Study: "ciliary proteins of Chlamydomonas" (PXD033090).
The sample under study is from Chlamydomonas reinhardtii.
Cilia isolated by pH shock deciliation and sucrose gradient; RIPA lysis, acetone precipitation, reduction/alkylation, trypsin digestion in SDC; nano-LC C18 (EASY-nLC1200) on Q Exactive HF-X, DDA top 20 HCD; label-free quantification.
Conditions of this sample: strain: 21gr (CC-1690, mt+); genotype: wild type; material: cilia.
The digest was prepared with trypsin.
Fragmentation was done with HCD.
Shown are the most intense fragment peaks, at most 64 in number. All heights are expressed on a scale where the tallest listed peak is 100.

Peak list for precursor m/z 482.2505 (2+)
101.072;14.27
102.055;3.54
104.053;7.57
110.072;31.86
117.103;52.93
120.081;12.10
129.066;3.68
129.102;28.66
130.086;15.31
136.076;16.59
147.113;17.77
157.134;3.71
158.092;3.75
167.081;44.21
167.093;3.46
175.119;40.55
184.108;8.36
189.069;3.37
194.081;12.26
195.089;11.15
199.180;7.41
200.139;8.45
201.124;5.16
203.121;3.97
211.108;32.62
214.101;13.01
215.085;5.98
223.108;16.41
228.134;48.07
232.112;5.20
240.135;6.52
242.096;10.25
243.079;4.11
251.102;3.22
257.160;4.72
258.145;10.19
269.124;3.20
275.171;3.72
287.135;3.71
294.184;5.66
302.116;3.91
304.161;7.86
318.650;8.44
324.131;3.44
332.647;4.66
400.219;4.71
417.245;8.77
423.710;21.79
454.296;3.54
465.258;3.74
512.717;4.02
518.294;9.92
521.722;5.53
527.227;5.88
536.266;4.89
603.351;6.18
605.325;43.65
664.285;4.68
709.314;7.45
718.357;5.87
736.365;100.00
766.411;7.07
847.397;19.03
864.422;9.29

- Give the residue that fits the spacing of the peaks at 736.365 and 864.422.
  The residue matching the gap of 128.057 is glutamine (Q), residue mass 128.059.

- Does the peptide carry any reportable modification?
  Modifications to report: none.

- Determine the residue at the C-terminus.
  Arginine (R)

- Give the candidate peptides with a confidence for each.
  VQMSTLER - 99%

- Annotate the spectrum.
  101.072 immonium Q; 102.055 immonium E; 104.053 immonium M; 158.092 y(1)-NH3; 175.119 y(1); 200.139 a(2); 211.108 b(2)-NH3; 228.134 b(2); 287.135 y(2)-NH3; 304.161 y(2); 400.219 y(3)-NH3; 417.245 y(3); 423.710 y(7)-H2O²⁺; 518.294 y(4); 605.325 y(5); 718.357 y(6)-H2O; 736.365 y(6); 847.397 y(7)-NH3; 864.422 y(7)

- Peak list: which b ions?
  b2.

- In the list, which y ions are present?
  y1, y2, y3, y4, y5, y6 and y7.

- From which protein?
  Flagellar associated protein (CHLRE_12g518050v5, A0A2K3D3W4), residues 604 to 611.